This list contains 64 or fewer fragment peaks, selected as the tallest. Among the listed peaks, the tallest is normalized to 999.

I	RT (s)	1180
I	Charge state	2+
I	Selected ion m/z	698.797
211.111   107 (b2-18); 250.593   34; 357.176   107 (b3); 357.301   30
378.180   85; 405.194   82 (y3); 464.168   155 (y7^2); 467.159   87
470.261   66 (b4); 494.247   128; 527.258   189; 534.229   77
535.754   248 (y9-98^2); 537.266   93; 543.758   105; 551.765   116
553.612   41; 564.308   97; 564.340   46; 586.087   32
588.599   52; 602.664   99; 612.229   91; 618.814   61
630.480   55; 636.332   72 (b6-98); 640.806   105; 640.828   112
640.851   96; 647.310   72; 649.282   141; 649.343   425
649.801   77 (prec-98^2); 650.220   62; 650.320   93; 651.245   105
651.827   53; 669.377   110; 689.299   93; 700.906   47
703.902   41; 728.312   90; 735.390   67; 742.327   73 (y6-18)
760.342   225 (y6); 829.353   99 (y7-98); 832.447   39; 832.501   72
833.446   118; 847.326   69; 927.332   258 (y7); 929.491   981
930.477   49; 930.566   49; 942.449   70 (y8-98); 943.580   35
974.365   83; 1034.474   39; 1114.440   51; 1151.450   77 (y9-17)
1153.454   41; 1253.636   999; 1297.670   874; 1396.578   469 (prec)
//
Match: VEQLS(+79.97)PEEEEK
Match confidence: 99%
Not ruled out: none close
Theoretical neutral mass: 1395.5807 Da; Share of listed intensity explained: 25%; Bond coverage: 4 of 10; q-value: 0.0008; Protein match: Protein c-Fos (FOS, P01100); Protein positions: 129-139; Measured neutral mass: 1395.579 Da; Order not shown by the fragments: V1-Q3, P6-E8, E9-K11

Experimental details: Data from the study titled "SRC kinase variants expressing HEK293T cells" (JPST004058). Taxon: Homo sapiens. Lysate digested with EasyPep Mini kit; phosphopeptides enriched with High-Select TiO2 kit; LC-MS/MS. The enzyme used for digestion was trypsin.